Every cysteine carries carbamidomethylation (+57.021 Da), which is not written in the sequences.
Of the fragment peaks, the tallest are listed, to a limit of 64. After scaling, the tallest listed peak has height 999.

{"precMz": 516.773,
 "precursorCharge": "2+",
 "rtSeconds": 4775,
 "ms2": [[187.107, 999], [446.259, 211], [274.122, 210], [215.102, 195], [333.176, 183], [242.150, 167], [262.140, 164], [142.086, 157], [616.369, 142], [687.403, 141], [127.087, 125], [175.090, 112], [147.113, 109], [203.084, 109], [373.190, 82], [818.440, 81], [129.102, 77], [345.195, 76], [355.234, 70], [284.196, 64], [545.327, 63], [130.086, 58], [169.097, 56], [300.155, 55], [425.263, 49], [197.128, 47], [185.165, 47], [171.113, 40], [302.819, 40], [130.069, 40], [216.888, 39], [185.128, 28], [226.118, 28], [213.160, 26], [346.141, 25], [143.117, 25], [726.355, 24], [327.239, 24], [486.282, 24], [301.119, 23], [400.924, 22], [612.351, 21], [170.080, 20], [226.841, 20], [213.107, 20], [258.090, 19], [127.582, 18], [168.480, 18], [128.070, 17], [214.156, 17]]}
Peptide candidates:
1. DVMAAVLADK (99%)
Formula: C44H77N11O15S | Explained intensity: 79% | Source protein: Elongation factor Ts (tsf, B4F2D2) | Organism: Proteus mirabilis
Fragment ions:
129.10,y1-H2O
130.09,y1-NH3
143.12,internal AV-CO
147.11,y1
171.11,internal AV
175.09,internal MA-CO
185.13,internal LA
185.17,internal VL-CO
187.11,a2
203.08,internal MA
213.16,internal VL
215.10,b2
242.15,internal AAV
262.14,y2
274.12,internal MAA
284.20,internal AVL
300.16,internal LAD
333.18,y3
346.14,b3
355.23,internal AAVL
373.19,internal VMAA
446.26,y4
545.33,y5
616.37,y6
687.40,y7
818.44,y8

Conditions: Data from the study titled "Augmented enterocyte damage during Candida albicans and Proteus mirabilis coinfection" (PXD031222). The study's record names Candida albicans and Proteus mirabilis HI4320. Sample conditions: strain: HI4320; medium: KBM cell culture medium; treatment: none (unconditioned medium); time: 5 h. Protease used: trypsin. The mass spectrometer used for acquisition was Q Exactive HF.